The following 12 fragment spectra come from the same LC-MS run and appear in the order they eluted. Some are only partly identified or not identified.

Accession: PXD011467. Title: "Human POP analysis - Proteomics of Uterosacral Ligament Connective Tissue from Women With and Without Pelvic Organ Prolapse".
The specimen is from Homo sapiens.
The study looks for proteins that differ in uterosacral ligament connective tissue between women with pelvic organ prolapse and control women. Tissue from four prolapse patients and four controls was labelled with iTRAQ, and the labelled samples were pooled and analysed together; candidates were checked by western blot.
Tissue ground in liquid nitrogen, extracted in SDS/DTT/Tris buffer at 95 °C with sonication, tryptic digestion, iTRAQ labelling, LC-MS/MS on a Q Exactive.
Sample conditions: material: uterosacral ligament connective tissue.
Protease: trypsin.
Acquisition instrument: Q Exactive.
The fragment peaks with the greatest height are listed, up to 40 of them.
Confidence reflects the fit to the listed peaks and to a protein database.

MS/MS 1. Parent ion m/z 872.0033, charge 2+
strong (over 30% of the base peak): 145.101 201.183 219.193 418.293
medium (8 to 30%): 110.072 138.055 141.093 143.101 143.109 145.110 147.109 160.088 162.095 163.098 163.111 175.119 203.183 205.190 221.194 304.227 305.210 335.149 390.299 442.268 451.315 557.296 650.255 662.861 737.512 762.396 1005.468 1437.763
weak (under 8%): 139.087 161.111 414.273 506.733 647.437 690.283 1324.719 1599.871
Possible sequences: unknown
Measured neutral mass: 1741.992 Da

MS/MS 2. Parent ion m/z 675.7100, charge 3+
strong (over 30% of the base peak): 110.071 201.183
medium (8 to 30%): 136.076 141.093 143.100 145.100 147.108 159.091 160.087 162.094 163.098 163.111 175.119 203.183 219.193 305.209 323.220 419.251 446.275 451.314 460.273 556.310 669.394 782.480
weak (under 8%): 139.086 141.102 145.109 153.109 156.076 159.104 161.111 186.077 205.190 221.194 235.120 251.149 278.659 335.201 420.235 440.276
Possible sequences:
* (+304.21)-NHLLHVFDEYK(+304.21) at M+2 [98%]
Molecular formula: C80[13C]14H143N23[15N]2O24
Calculated monoisotopic mass: 2022.1148 Da
Backbone bonds with an ion: 6 of 10
Measured neutral mass: 2024.108 Da (M+2 peak)
Interpreted peaks: 110.071 = Imm-H, 136.076 = Imm-Y, 278.659 = b2(2+), 305.209 = cleaved tag, 335.201 = b3(2+), 419.251 = b1, 451.314 = y1, 460.273 = b5(2+), 556.310 = b2, 669.394 = b3, 782.480 = b4

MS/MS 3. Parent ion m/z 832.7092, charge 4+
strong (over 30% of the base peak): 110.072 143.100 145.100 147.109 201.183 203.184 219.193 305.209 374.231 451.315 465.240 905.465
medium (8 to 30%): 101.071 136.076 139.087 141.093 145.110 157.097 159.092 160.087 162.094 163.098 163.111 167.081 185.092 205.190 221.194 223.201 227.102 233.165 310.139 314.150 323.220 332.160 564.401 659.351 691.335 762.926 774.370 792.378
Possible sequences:
* (+304.21)-K(+304.21)INESTQN(+0.98)WHQLENIGNFIK(+304.21) at M+1 [20%]
* (+304.21)-K(+304.21)IN(+0.98)ESTQNWHQLENIGNFIK(+304.21) at M+1 [15%]
* another sequence or form [65%]
Measured neutral mass: 3326.808 Da (M+1 peak)
Interpreted peaks under the best match: 101.071 = Imm-Q, 110.072 = Imm-H, 159.092 = Imm-W, 451.315 = y1, 564.401 = y2, 659.351 = b11(3+), 762.926 = b8(2+)

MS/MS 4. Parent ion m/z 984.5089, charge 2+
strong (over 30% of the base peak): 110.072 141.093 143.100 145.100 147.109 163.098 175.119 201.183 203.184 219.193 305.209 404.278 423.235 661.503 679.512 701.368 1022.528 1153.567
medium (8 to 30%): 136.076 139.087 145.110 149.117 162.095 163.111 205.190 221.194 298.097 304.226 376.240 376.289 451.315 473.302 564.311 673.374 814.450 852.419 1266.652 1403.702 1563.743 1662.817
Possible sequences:
* (+304.21)-VC(+57.02)HLMGINVTDFTR at M+1 [99%]
Molecular formula: C78[13C]7H139N24[15N]O24S2
Calculated monoisotopic mass: 1966.0071 Da
Backbone bonds with an ion: 8 of 13
Measured neutral mass: 1967.003 Da (M+1 peak)
Interpreted peaks: 110.072 = Imm-H, 175.119 = y1, 298.097 = internal-C(+57.02)H, 376.289 = a1, 404.278 = b1, 423.235 = y3, 564.311 = b2, 673.374 = a3, 701.368 = b3, 814.450 = b4, 852.419 = y7, 1022.528 = y9, 1153.567 = y10, 1266.652 = y11, 1403.702 = y12, 1563.743 = y13

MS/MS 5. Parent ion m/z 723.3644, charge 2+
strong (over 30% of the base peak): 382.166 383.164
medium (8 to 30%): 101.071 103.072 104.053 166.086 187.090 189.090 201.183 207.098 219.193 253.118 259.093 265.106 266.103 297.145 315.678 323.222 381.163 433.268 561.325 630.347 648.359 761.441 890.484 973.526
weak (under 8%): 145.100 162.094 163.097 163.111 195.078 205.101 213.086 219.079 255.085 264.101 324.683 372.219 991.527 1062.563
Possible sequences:
* (+304.21)-QQSLETAMSF [99%]
Molecular formula: C55[13C]7H100N15[15N]O21S
Calculated monoisotopic mass: 1444.7175 Da
Backbone bonds with an ion: 9 of 9
Measured neutral mass: 1444.714 Da
Interpreted peaks: 101.071 = Imm-Q, 104.053 = Imm-M, 166.086 = y1, 253.118 = y2, 433.268 = b1, 561.325 = b2, 630.347 = b3-H2O, 648.359 = b3, 761.441 = b4, 890.484 = b5, 973.526 = b6-H2O, 991.527 = b6, 1062.563 = b7

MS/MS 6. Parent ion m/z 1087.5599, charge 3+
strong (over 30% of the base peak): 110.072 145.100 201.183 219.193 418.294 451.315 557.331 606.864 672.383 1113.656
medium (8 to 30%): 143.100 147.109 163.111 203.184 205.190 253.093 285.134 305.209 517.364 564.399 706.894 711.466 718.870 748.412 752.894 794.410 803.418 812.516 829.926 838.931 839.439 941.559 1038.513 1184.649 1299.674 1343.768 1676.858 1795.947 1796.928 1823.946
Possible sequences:
* (+304.21)-LVRPEVDVMC(+57.02)TAFHDNEETFLK(+304.21) at M+2 [99%]
Molecular formula: C130[13C]14H228N36[15N]2O43S2
Calculated monoisotopic mass: 3257.6674 Da
Backbone bonds with an ion: 13 of 21
Measured neutral mass: 3259.658 Da (M+2 peak)
Interpreted peaks: 110.072 = Imm-H, 253.093 = internal-HD, 285.134 = internal-FH, 418.294 = b1, 451.315 = y1, 517.364 = b2, 557.331 = b7(2+), 564.399 = y2, 606.864 = b8(2+), 672.383 = b9(2+), 711.466 = y3, 718.870 = y9(2+), 794.410 = b11-NH3(2+), 812.516 = y4, 829.926 = b12-NH3(2+), 941.559 = y5, 1113.656 = b7, 1184.649 = y7, 1299.674 = y8, 1343.768 = b9

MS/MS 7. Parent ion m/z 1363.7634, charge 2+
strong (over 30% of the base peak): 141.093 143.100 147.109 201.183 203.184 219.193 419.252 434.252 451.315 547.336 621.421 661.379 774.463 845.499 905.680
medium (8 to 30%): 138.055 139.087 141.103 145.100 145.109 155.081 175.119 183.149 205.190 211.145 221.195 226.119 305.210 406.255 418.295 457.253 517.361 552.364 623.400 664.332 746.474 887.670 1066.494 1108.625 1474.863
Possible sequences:
* (+304.21)-EINLAPDSSSVVVSGLMVATK(+304.21) at M+1 [90%]
Molecular formula: C105[13C]14H205N29[15N]2O38S
Calculated monoisotopic mass: 2724.5193 Da
Backbone bonds with an ion: 8 of 20
Measured neutral mass: 2725.512 Da (M+1 peak)
Interpreted peaks: 305.210 = cleaved tag, 406.255 = a1, 434.252 = b1, 451.315 = y1, 547.336 = b2, 552.364 = y2, 623.400 = y3, 661.379 = b3, 774.463 = b4, 845.499 = b5

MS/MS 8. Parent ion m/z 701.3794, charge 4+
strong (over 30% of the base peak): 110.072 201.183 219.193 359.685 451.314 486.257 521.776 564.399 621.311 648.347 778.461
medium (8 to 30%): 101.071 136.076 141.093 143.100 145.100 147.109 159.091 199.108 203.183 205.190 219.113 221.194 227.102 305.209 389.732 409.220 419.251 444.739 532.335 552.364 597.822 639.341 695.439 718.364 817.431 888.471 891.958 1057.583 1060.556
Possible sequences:
* (+304.21)-NLPEDAIHTMIENLQPETK(+304.21) at M+1 [98%]
Molecular formula: C108[13C]14H201N31[15N]2O39S
Calculated monoisotopic mass: 2800.4891 Da
Backbone bonds with an ion: 9 of 18
Measured neutral mass: 2801.488 Da (M+1 peak)
Interpreted peaks: 101.071 = Imm-Q, 110.072 = Imm-H, 305.209 = cleaved tag, 389.732 = y4(2+), 419.251 = b1, 451.314 = y1, 532.335 = b2, 552.364 = y2, 597.822 = b8(2+), 639.341 = b9-H2O(2+), 648.347 = b9(2+), 778.461 = y4, 891.958 = b13(2+), 1057.583 = b7

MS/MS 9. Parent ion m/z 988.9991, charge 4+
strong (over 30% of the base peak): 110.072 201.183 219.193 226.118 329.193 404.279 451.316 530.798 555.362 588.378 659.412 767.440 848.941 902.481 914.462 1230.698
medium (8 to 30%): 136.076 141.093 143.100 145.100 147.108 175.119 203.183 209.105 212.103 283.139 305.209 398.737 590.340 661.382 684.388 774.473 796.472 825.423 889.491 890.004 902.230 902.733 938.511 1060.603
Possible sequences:
* (+304.21)-VEYELSEEGDEPQYLDLPSTATSVNIPDLLPGR at M+2 [55%]
* another sequence or form [45%]
Measured neutral mass: 3951.967 Da (M+2 peak)
Interpreted peaks: 136.076 = Imm-Y, 175.119 = y1, 329.193 = y3, 404.279 = b1, 555.362 = y5, 767.440 = y7, 825.423 = b4, 938.511 = b5

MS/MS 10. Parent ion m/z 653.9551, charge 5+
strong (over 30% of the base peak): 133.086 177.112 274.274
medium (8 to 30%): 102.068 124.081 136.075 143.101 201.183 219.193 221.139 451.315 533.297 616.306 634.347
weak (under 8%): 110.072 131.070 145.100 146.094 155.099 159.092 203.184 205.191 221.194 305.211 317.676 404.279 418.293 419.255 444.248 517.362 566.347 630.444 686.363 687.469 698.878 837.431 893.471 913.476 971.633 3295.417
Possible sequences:
* (+304.21)-GGNTLTGLALNYIFENSFK(+304.21)PEAGSR at M+1 [85%]
* another sequence or form [15%]
Molecular formula: C132[13C]14H230N38[15N]2O44
Calculated monoisotopic mass: 3263.7400 Da
Backbone bonds with an ion: 6 of 24
Measured neutral mass: 3264.739 Da (M+1 peak)
Interpreted peaks: 136.075 = Imm-Y, 305.211 = cleaved tag, 419.255 = b2, 533.297 = b3, 616.306 = y6, 634.347 = b4, 698.878 = y10(2+), 893.471 = y13(2+)

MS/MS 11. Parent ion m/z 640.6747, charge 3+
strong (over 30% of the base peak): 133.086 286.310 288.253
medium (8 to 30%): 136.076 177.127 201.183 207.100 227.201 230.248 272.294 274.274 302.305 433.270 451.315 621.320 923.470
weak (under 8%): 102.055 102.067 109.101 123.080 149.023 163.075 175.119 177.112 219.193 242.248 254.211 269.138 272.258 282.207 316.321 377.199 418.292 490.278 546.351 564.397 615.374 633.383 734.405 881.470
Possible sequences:
* (+304.21)-QLSFEEFIMLMAR at M+1 [90%]
Molecular formula: C80[13C]7H139N20[15N]O23S2
Calculated monoisotopic mass: 1917.9999 Da
Backbone bonds with an ion: 9 of 12
Measured neutral mass: 1919.002 Da (M+1 peak)
Interpreted peaks: 102.055 = Imm-E, 175.119 = y1, 377.199 = y3, 433.270 = b1, 490.278 = y4, 546.351 = b2, 615.374 = b3-H2O, 621.320 = y5, 633.383 = b3, 734.405 = y6, 881.470 = y7

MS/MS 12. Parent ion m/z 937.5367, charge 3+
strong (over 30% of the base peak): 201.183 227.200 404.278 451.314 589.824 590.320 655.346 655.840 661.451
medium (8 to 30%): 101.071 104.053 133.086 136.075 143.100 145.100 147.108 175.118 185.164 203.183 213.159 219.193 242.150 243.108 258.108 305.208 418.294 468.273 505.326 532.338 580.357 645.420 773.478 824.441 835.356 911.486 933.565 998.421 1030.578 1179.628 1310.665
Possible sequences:
* (+304.21)-VTFN(+0.98)GLNQMIVIELGTNPLK(+304.21) [85%]
* another sequence or form [15%]
Molecular formula: C113[13C]14H212N30[15N]2O36S
Calculated monoisotopic mass: 2809.5873 Da
Backbone bonds with an ion: 8 of 19
Measured neutral mass: 2809.588 Da
Interpreted peaks: 101.071 = Imm-Q, 104.053 = Imm-M, 404.278 = b1, 451.314 = y1, 505.326 = b2, 661.451 = y3, 824.441 = b5, 933.565 = y6, 1179.628 = b8, 1310.665 = b9